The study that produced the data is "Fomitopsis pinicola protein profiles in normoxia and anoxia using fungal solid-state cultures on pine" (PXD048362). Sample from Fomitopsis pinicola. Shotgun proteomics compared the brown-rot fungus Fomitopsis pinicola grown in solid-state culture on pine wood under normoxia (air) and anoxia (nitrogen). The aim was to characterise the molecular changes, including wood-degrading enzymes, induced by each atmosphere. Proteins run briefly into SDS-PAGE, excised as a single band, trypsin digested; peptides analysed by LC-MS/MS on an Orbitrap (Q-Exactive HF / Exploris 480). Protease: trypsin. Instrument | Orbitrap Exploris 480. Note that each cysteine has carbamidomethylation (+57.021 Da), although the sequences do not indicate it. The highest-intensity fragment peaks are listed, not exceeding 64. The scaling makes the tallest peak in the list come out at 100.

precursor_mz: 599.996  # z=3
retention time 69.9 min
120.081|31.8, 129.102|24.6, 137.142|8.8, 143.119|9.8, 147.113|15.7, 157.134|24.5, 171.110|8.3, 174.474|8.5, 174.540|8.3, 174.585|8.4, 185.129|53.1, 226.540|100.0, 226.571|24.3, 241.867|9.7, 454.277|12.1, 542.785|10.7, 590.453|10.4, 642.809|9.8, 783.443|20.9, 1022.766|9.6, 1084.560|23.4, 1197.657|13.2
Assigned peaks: 185.13 is b2, 120.08 is immonium F, 129.10 is y1-H2O, 157.13 is a2, 1084.56 is y10, 783.44 is y7, 147.11 is y1, 1197.66 is y11, 454.28 is y4, 542.79 is y10^2
Peptide: LAAPTFISDVTIDHVAK
Estimated probability: 0.90
Modified residues: none
Elemental formula: C82H132N20O25
Calculated mass: 1796.9672 Da
Bonds covered: 6 of 16
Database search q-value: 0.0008
Order taken from the database: L1-A2, A3-F6, S8-V10, T11-D13, H14-A16